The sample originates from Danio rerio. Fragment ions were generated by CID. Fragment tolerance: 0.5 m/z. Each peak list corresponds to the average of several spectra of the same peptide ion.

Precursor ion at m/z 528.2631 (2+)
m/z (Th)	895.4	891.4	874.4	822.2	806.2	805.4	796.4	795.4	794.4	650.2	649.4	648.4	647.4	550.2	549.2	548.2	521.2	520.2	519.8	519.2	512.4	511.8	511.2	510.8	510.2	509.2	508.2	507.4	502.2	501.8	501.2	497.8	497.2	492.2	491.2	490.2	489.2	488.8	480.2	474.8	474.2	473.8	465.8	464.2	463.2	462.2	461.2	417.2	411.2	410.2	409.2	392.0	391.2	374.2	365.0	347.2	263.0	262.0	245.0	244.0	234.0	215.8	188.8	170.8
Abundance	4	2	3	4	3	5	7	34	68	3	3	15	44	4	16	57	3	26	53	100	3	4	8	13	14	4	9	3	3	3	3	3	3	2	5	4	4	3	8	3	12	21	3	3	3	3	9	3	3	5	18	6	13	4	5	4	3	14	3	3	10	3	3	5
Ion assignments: y3 +LSK at 347.2; y4 +N at 461.2; y5 +S at 548.2; y6 +V at 647.4; y7 +F at 794.4; y8 +T at 895.4; b2 +C(cam)T at 262.0; b3 +F at 409.2; b4 +V at 508.2; b2-18 at 244.0; b3-18 at 391.2; b7-17 at 805.4; b8-18 at 891.4; a4 at 480.2; a2 or y2 at 234.0; prec-18^2 at 519.2; b3+i at 410.2; y4+i at 462.2; b4+i at 509.2; y5+i at 549.2; y6+i at 648.4; y7+i at 795.4
Best candidate: C(cam)TFVSNLSK
Reliability: 0.99
Formula: C45H74N12O15S | Bonds covered: 6 of 8